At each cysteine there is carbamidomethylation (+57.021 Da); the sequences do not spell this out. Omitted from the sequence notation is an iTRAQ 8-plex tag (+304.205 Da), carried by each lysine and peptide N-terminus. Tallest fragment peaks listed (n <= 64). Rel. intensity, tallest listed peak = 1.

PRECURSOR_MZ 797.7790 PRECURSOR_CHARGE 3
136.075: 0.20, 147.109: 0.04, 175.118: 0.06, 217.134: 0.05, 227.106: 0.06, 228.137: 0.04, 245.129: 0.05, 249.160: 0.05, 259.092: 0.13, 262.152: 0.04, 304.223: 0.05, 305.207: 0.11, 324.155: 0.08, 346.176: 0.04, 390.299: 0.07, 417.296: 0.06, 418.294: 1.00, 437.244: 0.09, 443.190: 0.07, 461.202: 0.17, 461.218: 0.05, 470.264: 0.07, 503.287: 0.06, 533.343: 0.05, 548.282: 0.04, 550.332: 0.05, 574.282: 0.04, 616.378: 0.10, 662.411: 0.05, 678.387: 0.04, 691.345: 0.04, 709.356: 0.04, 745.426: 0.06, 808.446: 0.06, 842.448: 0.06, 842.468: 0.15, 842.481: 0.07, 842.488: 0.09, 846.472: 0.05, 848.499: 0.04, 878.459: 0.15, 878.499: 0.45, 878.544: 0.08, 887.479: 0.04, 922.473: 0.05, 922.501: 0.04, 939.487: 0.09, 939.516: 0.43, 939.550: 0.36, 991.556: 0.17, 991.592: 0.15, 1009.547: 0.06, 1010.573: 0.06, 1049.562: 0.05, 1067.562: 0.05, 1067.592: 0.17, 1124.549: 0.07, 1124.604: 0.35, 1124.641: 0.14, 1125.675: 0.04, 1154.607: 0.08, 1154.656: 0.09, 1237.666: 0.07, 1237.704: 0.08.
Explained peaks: {"175.118": "y1", "262.152": "y2", "503.287": "y4", "616.378": "y5", "745.426": "y6", "842.468": "y7", "939.516": "y8", "470.264": "y8++", "1010.573": "y9", "1067.592": "y10", "1124.604": "y11", "1237.704": "y12", "418.294": "b1", "662.411": "b3", "878.499": "b5", "991.592": "b6", "1154.656": "b7", "245.129": "y2-NH3", "922.501": "y8-NH3", "1049.562": "y10-H2O", "390.299": "a1", "324.155": "internal-PPE", "346.176": "internal-PFT", "461.202": "internal-PFTD", "678.387": "internal-PPEILQ", "136.075": "Y immonium"}
Suggested sequence: IPFTDIYIGGAPPEILQSR, 99%
Molecular formula: C104[13C]7H175N26[15N]O31 | Calculated monoisotopic mass: 2390.3153 Da | Intensity explained: 59% | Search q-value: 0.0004 | Protein match: Laminin subunit alpha 4 (LAMA4, A0ABI7VX17) | Residues: 1251-1269

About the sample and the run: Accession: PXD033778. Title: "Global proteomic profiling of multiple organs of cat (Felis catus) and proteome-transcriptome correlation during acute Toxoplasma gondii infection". Organism(s): Felis catus. Experimental condition: time: 7 days post-infection. Protease for the digest: trypsin. The instrument in this experiment was TripleTOF 5600.